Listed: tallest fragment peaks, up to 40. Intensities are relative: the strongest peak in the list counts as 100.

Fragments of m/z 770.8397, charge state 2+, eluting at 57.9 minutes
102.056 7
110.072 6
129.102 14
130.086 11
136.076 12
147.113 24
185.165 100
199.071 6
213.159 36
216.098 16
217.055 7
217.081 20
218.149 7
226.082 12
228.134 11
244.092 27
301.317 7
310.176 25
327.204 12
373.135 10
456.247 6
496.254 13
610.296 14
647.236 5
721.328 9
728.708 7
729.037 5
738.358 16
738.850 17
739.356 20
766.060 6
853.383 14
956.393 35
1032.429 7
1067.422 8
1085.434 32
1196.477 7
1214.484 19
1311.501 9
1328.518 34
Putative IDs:
#1 VLNEECDQNWYK (very strong)
Modifications: none; Theoretical neutral mass: 1539.6664 Da; Mass error: -1.0 ppm; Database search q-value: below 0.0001; Source protein: Growth factor receptor-bound protein 2 (Grb2, Q60631); Species: Mus musculus; Stretches of unproven order: V1-L2
Explained peaks:
ion	m/z
E immonium	102.056
y1-H2O	129.102
y1-NH3	130.086
Y immonium	136.076
y1	147.113
a2	185.165
b2	213.159
NE-CO internal	216.098
NE-H2O internal	226.082
LN internal	228.134
NE internal	244.092
y2	310.176
b3	327.204
NEE internal	373.135
b4	456.247
y3	496.254
y4	610.296
y5-NH3	721.328
y5	738.358
y6	853.383
y7	956.393
y8-H2O	1067.422
y8	1085.434
y9-H2O	1196.477
y9	1214.484
y10-NH3	1311.501
y10	1328.518

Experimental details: Sample origin: Mus musculus. The sample: strain: C57BL/10J; extract: SDS lysate, MED FASP LysC and trypsin digest. Proteins were cut into peptides with trypsin. Peptides were fragmented with HCD and the spectra were recorded on Q Exactive HF.